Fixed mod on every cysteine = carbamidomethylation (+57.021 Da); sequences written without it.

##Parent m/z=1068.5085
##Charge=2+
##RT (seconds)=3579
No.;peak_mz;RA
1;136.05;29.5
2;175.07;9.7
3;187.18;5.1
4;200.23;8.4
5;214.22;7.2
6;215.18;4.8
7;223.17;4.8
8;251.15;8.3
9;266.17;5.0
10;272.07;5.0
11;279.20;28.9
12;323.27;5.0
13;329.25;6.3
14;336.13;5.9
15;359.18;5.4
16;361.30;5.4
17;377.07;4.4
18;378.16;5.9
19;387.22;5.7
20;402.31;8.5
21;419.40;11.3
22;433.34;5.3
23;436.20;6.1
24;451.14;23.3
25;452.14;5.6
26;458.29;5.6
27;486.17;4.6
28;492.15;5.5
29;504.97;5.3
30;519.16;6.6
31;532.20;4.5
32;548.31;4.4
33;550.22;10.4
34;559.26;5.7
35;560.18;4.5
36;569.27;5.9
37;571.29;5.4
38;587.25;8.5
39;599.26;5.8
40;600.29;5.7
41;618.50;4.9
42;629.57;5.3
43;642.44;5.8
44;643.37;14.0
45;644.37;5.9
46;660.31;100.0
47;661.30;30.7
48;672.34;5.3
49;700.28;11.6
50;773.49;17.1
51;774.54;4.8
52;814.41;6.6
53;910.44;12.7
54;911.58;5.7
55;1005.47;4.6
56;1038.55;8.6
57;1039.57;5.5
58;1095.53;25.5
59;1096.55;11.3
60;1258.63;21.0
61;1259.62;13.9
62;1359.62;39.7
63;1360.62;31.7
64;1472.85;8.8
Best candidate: GDYDVNITYGGAHIPGSPFR, very high, 99%
Elemental formula: C96H138N26O30
Bond coverage: 13 of 19
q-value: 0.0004
Protein match: Filamin-B (FLNB, O75369)
Protein positions: 1393-1412
Protein's organism: Homo sapiens
Measured neutral mass: 2135.002 Da
Explained peaks: 175.07 is y1 +R, 419.40 is y3 +PF, 660.31 is y6 +PGS, 773.49 is y7 +I, 910.44 is y8 +H, 1038.55 is y10 +GA, 1095.53 is y11 +G, 548.31 is y11++, 1258.63 is y12 +Y, 1359.62 is y13 +T, 1472.85 is y14 +I, 336.13 is b3 +GDY, 451.14 is b4 +D, 550.22 is b5 +V, 402.31 is y3-NH3, 642.44 is y6-H2O, 643.37 is y6-NH3, 532.20 is b5-H2O, 136.05 is Imm-Y, 452.14 is b4 isotope, 644.37 is y6-NH3 isotope, 661.30 is y6 isotope, 774.54 is y7 isotope, 911.58 is y8 isotope, 1039.57 is y10 isotope, 1096.55 is y11 isotope, 1259.62 is y12 isotope, 1360.62 is y13 isotope

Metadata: The sample is from Homo sapiens. Conditions of this sample: run type: fraction series; strain: HCCLM3; material: cultured cells; health: hepatocellular carcinoma; medium: DMEM with 10% fetal bovine serum; extract: whole-cell lysate tryptic peptides, high-pH reversed-phase fractionated; fraction: 5. Digestion was done with trypsin. The fragmentation method was HCD, and the measurements were made on Q Exactive HF. The fragment scans are low resolution (about ±0.5 m/z).